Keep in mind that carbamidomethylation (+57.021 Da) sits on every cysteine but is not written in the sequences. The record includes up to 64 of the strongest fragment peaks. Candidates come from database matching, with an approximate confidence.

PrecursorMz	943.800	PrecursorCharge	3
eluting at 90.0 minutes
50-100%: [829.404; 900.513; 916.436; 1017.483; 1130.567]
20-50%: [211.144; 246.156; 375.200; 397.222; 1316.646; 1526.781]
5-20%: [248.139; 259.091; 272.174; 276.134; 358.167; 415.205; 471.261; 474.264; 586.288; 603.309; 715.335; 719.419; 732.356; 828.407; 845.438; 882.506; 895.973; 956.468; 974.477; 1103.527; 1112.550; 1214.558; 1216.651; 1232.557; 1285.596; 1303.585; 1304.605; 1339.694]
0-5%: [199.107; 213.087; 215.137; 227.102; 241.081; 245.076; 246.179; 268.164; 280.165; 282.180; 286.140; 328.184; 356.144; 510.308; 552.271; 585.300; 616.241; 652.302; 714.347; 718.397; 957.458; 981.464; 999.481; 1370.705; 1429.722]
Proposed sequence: QFVIDELEEEAPLWLTSPEEVEAR (confidence 99%)
PTMs: none
Monoisotopic mass: 2828.3756 Da
Backbone bonds with an ion: 17 of 23
Protein's organism: Phaeodactylum tricornutum
Peaks accounted for: 199.107 -> internal PE-28, 211.144 -> internal PL, 215.137 -> internal LT, 227.102 -> internal PE, 241.081 -> internal EE-18, 245.076 -> internal DE, 246.156 -> y2, 248.139 -> a2, 259.091 -> internal EE, 276.134 -> b2, 282.180 -> internal APL, 286.140 -> internal TSP, 328.184 -> internal VID, 356.144 -> internal PEE, 358.167 -> y3-17, 375.200 -> b3, 397.222 -> internal PLW, 415.205 -> y7^2, 471.261 -> b4-17, 474.264 -> y4, 510.308 -> internal PLWL, 585.300 -> b5-18, 586.288 -> b5-17, 603.309 -> b5, 714.347 -> b6-18, 715.335 -> b6-17, 732.356 -> b6, 828.407 -> b7-17, 829.404 -> y7, 845.438 -> b7, 916.436 -> y8, 956.468 -> b8-18, 957.458 -> b8-17, 974.477 -> b8, 999.481 -> y9-18, 1017.483 -> y9, 1103.527 -> b9, 1112.550 -> y10-18, 1130.567 -> y10, 1214.558 -> b10-18, 1232.557 -> b10, 1285.596 -> b11-18, 1303.585 -> b11, 1316.646 -> y11, 1429.722 -> y12, 1526.781 -> y13

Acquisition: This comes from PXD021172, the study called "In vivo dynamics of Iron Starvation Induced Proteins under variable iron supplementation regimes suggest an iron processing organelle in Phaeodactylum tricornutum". Sampled organism(s): Phaeodactylum tricornutum. Recorded for this sample: material: cells. Cleavage enzyme: trypsin. Spectra from Q Exactive Plus.